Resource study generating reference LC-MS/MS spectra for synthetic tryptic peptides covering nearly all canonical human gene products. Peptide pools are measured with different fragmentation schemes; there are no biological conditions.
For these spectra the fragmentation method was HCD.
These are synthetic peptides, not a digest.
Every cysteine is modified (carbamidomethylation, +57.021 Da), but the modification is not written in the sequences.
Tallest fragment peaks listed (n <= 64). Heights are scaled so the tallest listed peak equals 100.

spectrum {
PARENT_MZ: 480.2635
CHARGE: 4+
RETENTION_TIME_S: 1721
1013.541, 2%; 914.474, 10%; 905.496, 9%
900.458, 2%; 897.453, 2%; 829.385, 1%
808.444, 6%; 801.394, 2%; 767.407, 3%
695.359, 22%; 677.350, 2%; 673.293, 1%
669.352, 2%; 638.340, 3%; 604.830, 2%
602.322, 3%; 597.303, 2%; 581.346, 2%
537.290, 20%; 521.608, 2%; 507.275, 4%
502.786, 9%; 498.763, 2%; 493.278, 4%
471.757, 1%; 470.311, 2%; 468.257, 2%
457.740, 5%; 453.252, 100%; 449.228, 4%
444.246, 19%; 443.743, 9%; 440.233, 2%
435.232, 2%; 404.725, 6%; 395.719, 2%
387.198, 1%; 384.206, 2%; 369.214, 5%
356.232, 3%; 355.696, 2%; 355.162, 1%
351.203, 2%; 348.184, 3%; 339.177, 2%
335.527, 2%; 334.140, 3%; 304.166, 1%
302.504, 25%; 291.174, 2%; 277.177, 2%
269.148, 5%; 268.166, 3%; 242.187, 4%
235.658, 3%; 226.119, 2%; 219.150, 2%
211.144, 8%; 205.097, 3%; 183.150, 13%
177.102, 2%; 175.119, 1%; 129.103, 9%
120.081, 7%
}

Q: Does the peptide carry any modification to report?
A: None.

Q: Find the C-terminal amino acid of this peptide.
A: R, that is, arginine.

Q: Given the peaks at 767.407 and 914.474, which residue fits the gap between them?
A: The separation is 147.067, consistent with phenylalanine (F) at residue mass 147.068.

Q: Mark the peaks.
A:
y1 +R 175.119
y3 +HQ 440.233
y4 +P 537.290
y4²⁺ 269.148
y5 +T 638.340
y6 +G 695.359
y6²⁺ 348.184
y7 +L 808.444
y7²⁺ 404.725
y8 +P 905.496
y8²⁺ 453.252
y8³⁺ 302.504
y9²⁺ +V 502.786
y9³⁺ 335.527
y11²⁺ +GF 604.830
y12²⁺ +E 669.352
y14³⁺ +PQ 521.608
y16³⁺ +KN 602.322
b2 +LK 242.187
b3 +N 356.232
b5 +PQ 581.346
b5²⁺ 291.174
b6²⁺ +E 355.696
b7 +G 767.407
b7²⁺ 384.206
b8 +F 914.474
b8²⁺ 457.740
b9 +V 1013.541
b9²⁺ 507.275
y6-H2O 677.350
y6-H2O²⁺ 339.177
y7-H2O²⁺ 395.719
y8-H2O²⁺ 444.246
b8-NH3 897.453
b8-NH3²⁺ 449.228
b9-NH3²⁺ 498.763
internal GF-CO 177.102
internal PL-CO 183.150
internal GF 205.097
internal PL 211.144
internal PQ 226.119
internal PLG 268.166
internal GFV 304.166
internal EGF 334.140
internal PQE 355.162
internal PLGT 369.214
internal KNPQ 468.257
immonium F 120.081

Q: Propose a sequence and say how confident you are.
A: LKNPQEGFVPLGTPHQR (firm, 99%)

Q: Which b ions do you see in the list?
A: b2, b3, b5, b6, b7, b8 and b9.

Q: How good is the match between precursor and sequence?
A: m/z (calc) = 480.2628; error = +1.5 ppm.